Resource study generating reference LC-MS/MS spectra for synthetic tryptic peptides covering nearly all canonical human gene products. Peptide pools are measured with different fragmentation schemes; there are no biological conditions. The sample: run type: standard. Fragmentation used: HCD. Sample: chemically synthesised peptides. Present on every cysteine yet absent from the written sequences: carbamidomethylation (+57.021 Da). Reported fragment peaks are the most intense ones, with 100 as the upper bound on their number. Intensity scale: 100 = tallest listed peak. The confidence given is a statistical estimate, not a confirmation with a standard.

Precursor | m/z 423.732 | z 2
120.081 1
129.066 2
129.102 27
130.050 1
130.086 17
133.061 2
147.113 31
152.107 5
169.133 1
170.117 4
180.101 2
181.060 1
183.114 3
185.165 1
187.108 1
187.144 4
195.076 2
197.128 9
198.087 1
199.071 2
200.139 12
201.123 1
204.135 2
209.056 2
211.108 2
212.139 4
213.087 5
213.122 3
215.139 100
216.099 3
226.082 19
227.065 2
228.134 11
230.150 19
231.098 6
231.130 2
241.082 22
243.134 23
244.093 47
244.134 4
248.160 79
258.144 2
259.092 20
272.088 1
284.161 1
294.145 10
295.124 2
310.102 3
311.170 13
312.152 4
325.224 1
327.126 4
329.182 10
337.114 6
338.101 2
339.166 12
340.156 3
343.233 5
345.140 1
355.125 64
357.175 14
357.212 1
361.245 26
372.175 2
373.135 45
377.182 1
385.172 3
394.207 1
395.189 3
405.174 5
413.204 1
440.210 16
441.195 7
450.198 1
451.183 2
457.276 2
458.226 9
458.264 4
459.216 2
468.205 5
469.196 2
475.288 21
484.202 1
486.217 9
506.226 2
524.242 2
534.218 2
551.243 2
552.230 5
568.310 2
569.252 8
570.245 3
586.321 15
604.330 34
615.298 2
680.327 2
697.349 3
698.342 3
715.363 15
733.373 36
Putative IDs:
1) LEENLTK: very strong
Order not shown by the fragments: none
Assigned peaks:
ion	m/z
y1-H2O	129.102
y1-NH3	130.086
y1	147.113
int. NL-CO	200.139
a2	215.139
int. EN-CO	216.099
int. EN-H2O	226.082
int. NL	228.134
y2-H2O	230.150
int. EE-CO	231.098
int. EE-H2O	241.082
b2	243.134
int. EN	244.093
y2	248.160
int. EE	259.092
int. NLT-H2O	311.170
int. NLT	329.182
int. ENL-H2O	339.166
y3-H2O	343.233
int. EEN-H2O	355.125
int. ENL	357.175
y3	361.245
b3	372.175
int. EEN	373.135
y4-H2O	457.276
a4	458.226
y4-NH3	458.264
b4-H2O	468.205
b4-NH3	469.196
y4	475.288
b4	486.217
y5-H2O	586.321
y5	604.330
y6-H2O	715.363
y6	733.373